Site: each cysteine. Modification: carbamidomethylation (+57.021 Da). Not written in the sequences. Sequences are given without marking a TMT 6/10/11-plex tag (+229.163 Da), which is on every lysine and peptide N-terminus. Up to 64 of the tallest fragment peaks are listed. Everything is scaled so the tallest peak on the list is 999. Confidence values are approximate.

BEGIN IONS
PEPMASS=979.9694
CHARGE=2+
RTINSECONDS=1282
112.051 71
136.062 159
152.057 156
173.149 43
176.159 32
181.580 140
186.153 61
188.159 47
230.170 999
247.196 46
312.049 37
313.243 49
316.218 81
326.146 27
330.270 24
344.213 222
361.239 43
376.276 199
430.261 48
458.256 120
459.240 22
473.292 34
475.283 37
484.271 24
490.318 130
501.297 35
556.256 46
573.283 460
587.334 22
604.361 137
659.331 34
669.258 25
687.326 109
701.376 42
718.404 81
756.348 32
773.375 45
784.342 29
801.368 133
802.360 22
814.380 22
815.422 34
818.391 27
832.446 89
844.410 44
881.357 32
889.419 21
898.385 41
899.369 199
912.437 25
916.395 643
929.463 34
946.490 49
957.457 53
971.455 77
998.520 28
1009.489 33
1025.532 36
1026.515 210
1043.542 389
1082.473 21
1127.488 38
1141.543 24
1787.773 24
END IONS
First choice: NNDNNDPNNNNNK - secure
PTMs: only the fixed ones
Error: -0.1 ppm
Share of listed intensity explained: 77%
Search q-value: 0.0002
Protein's organism: Plasmodium falciparum
Neutral mass: 1957.924 Da
Order taken from the database: none
Ions assigned:
- 230.170: intact tag
- 916.395: b6
- 573.283: b3
- 1043.542: y7
- 344.213: b1
- 1026.515: y7-NH3
- 899.369: b6-NH3
- 376.276: y1
- 604.361: y3
- 801.368: b5
- 490.318: y2
- 458.256: b2
- 687.326: b4
- 832.446: y5
- 718.404: y4
- 316.218: a1
- 971.455: precursor-NH3 2+
- 946.490: y6
- 430.261: a2
- 556.256: b3-NH3
- 773.375: a5
- 701.376: y4-NH3
- 898.385: b6-H2O
- 1127.488: b8
- 815.422: y5-NH3
- 473.292: y2-NH3
- 929.463: y6-NH3
- 659.331: a4
- 784.342: b5-NH3
- 326.146: internal-PNN
- 1141.543: y8-NH3
- 587.334: y3-NH3

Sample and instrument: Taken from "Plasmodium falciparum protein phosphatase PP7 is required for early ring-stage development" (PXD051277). The sample is from Plasmodium falciparum 3D7. Recorded for this sample: strain: 3D7 DiCre PP7-HA:loxP; material: schizonts (saponin-lysed parasite pellet); medium: RPMI 1640 with Albumax II in human erythrocytes; extract: SMOAC phosphopeptide enrichment, basic reversed-phase fractionation; tmt channels: vehicle (DMSO) vs rapamycin-induced PP7 disruption, 5 each; fraction: fraction 4. Peptides were generated by digestion with trypsin. Instrument: Orbitrap Eclipse (fragmentation by HCD).